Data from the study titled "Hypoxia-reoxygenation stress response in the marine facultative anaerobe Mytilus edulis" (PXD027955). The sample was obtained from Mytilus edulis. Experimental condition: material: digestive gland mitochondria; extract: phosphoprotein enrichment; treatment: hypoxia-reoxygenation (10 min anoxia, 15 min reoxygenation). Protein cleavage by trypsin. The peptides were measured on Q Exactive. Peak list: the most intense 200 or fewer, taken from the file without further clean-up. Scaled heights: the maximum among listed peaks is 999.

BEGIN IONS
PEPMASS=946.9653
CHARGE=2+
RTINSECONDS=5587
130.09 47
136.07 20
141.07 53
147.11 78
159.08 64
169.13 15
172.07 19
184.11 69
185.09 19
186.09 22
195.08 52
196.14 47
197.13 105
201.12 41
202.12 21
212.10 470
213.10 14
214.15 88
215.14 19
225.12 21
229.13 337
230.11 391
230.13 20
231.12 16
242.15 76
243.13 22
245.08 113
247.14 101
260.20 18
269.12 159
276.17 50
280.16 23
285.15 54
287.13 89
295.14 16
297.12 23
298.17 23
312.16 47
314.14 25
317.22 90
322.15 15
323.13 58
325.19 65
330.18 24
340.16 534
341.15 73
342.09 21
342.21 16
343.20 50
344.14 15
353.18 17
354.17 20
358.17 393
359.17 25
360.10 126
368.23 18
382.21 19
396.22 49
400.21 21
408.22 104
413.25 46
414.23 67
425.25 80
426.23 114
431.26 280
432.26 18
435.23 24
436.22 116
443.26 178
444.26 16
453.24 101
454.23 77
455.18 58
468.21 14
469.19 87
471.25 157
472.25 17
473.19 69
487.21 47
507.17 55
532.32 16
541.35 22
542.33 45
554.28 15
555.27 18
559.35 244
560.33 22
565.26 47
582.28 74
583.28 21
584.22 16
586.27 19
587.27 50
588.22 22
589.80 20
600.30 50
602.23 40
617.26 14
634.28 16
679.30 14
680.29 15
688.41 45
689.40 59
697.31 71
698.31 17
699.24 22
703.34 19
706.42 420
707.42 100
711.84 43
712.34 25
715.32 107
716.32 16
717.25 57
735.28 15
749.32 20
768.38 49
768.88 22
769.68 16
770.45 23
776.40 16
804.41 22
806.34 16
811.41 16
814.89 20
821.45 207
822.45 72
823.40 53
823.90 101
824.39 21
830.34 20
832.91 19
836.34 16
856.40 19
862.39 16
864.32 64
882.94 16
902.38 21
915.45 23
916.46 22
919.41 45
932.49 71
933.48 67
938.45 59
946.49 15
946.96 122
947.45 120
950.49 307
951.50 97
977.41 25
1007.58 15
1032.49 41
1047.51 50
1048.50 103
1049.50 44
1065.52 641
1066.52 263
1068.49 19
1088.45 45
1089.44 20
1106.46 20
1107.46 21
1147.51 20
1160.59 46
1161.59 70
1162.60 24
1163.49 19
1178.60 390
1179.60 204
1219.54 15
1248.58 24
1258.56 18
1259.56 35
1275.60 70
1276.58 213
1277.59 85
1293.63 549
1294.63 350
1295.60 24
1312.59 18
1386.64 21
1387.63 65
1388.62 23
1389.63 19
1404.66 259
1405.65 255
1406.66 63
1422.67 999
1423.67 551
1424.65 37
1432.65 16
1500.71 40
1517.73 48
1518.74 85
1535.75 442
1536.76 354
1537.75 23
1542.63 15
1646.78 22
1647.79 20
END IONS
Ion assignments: [(130.09, "y(1)-NH3"), (141.07, "int GT-H2O"), (147.11, "y(1)"), (159.08, "int GT"), (172.07, "int NG"), (202.12, "a(3)"), (212.10, "b(3)-H2O"), (213.10, "b(3)-H2O isotope"), (214.15, "int QI-CO"), (215.14, "int IE-CO"), (225.12, "int IE-H2O"), (230.11, "b(3)"), (231.12, "b(3) isotope"), (242.15, "int QI"), (243.13, "int IE"), (245.08, "int ED"), (260.20, "y(2)"), (269.12, "int GTQ-H2O"), (276.17, "int FK"), (285.15, "int NGL"), (287.13, "int GTQ"), (317.22, "y(3)"), (325.19, "int TQI-H2O"), (330.18, "a(4)"), (340.16, "b(4)-H2O"), (341.15, "b(4)-NH3"), (342.09, "int DED-H2O"), (343.20, "int TQI"), (344.14, "int DID"), (358.17, "b(4)"), (359.17, "b(4) isotope"), (360.10, "int DED"), (400.21, "int GTQI"), (413.25, "y(4)-H2O"), (414.23, "y(4)-NH3"), (431.26, "y(4)"), (432.26, "y(4) isotope"), (443.26, "a(5)"), (444.26, "a(5) isotope"), (453.24, "b(5)-H2O"), (454.23, "b(5)-NH3"), (471.25, "b(5)"), (472.25, "b(5) isotope"), (473.19, "int EDID"), (507.17, "int DEDF"), (542.33, "y(5)-NH3"), (559.35, "y(5)"), (582.28, "b(6)-H2O"), (589.80, "y(10) 2+"), (600.30, "b(6)"), (689.40, "y(6)-NH3"), (697.31, "b(7)-H2O"), (698.31, "b(7)-H2O isotope"), (706.42, "y(6)"), (707.42, "y(6) isotope"), (711.84, "y(12) 2+"), (712.34, "y(12) 2+ isotope"), (715.32, "b(7)"), (716.32, "b(7) isotope"), (768.38, "y(13) 2+"), (768.88, "y(13) 2+ isotope"), (821.45, "y(7)"), (822.45, "y(7) isotope"), (823.40, "y(14)-H2O 2+"), (823.90, "y(14)-NH3 2+"), (824.39, "y(14)-NH3 2+ isotope"), (882.94, "y(15) 2+"), (938.45, "p-NH3 2+"), (946.96, "p 2+"), (950.49, "y(8)"), (951.50, "y(8) isotope"), (1047.51, "y(9)-H2O"), (1048.50, "y(9)-NH3"), (1049.50, "y(9)-NH3 isotope"), (1065.52, "y(9)"), (1066.52, "y(9) isotope"), (1160.59, "y(10)-H2O"), (1178.60, "y(10)"), (1179.60, "y(10) isotope"), (1293.63, "y(11)"), (1294.63, "y(11) isotope"), (1404.66, "y(12)-H2O"), (1405.65, "y(12)-NH3"), (1406.66, "y(12)-NH3 isotope"), (1422.67, "y(12)"), (1423.67, "y(12) isotope"), (1517.73, "y(13)-H2O"), (1518.74, "y(13)-NH3"), (1535.75, "y(13)"), (1536.76, "y(13) isotope"), (1537.75, "y(13) 2nd isotope"), (1646.78, "y(14)-NH3"), (1647.79, "y(14)-NH3 isotope")]
Best match: AGTQIEDIDEDFKNGLK (high)
Mods: none
Intensity explained: 75%
Precursor neutral mass: 1891.916 Da